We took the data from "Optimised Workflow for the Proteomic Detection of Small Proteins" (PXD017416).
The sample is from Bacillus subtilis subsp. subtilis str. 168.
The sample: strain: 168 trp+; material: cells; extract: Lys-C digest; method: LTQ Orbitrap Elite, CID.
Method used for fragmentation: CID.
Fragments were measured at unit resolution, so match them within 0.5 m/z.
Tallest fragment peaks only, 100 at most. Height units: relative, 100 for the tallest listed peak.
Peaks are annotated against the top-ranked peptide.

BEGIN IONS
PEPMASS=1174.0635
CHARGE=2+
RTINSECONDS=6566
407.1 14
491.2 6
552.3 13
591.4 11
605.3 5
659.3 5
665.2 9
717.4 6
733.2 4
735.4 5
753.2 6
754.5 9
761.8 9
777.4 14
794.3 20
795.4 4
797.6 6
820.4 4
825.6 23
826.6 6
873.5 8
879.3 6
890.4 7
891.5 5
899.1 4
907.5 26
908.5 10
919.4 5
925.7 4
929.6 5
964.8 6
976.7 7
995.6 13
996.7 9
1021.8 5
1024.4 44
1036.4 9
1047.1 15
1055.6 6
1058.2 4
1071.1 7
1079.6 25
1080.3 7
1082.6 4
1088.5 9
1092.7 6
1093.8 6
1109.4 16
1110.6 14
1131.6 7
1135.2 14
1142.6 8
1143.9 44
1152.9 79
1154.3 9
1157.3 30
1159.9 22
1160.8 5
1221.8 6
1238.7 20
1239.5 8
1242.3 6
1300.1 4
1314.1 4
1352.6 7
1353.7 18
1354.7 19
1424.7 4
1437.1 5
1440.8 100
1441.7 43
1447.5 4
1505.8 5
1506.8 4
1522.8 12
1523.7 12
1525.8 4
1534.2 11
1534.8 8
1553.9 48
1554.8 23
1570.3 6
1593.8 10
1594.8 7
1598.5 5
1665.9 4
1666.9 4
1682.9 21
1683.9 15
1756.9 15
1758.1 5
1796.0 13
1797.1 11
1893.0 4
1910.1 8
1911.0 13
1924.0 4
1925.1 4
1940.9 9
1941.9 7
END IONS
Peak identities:
407.1  y3 +YPK
591.4  y5 +AL
754.5  y6 +Y
825.6  y7 +A
995.6  y9 +AV
1238.7  y11 +QD
1353.7  y12 +D
1440.8  y13 +S
1553.9  y14 +I
1682.9  y15 +E
1796.0  y16 +L
1910.1  y17 +N
1024.4  y18(2+) +H
1088.5  y19(2+) +Q
552.3  b4
665.2  b5 +L
794.3  b6 +E
907.5  b7 +I
1109.4  b9 +SD
1352.6  b11 +QD
1522.8  b13 +AV
1593.8  b14 +A
1756.9  b15 +Y
1940.9  b17 +AL
1221.8  y11-NH3
1665.9  y15-NH3
1893.0  y17-NH3
777.4  b6-NH3
890.4  b7-NH3
976.7  b8-H2O
1505.8  b13-NH3
1924.0  b17-NH3
795.4  b6 isotope
826.6  y7 isotope
908.5  b7 isotope
996.7  y9 isotope
1441.7  y13 isotope
1506.8  b13-NH3 isotope
1523.7  b13 isotope
1554.8  y14 isotope
1594.8  b14 isotope
1666.9  y15-NH3 isotope
1683.9  y15 isotope
1797.1  y16 isotope
1925.1  b17-NH3 isotope
1941.9  b17 isotope
Top candidate: [Carbamyl]-EQHNLEISDQDAVAYALYPK
Chance of being right: 80%